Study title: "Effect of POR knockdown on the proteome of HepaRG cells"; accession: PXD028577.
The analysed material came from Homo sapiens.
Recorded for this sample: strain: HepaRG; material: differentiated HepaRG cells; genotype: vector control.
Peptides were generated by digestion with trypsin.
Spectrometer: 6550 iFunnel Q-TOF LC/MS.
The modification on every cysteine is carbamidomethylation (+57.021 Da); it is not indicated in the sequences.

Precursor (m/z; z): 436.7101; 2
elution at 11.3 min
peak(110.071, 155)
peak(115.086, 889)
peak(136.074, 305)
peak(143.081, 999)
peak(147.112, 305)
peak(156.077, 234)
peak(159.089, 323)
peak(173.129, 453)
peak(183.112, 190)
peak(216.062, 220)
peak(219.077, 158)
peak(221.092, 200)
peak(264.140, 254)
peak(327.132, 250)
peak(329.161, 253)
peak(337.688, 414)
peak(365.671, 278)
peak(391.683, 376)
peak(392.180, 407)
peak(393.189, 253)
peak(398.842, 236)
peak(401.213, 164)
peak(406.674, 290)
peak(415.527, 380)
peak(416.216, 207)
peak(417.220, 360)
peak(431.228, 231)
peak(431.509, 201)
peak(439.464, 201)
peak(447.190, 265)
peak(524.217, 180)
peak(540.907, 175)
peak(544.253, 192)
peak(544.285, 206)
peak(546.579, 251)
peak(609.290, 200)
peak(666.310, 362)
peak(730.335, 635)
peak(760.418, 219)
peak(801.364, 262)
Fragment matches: 110.071 -> immonium H; 115.086 -> a2; 143.081 -> b2; 147.112 -> y1; 159.089 -> immonium W; 329.161 -> b3; 365.671 -> y5^2; 392.180 -> y6-H2O^2; 544.253 -> y4; 730.335 -> y5; 801.364 -> y6
Match: AAWEHMK - 90%
Chemical formula: C39H57N11O10S
Theoretical neutral mass: 871.4011 Da
Matched intensity: 39%
Cleavages seen: 4 of 6
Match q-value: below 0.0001
From protein: Peroxisomal multifunctional enzyme type 2 (HSD17B4, P51659)
Residues: 133-139
Order not shown by the fragments: E4-M6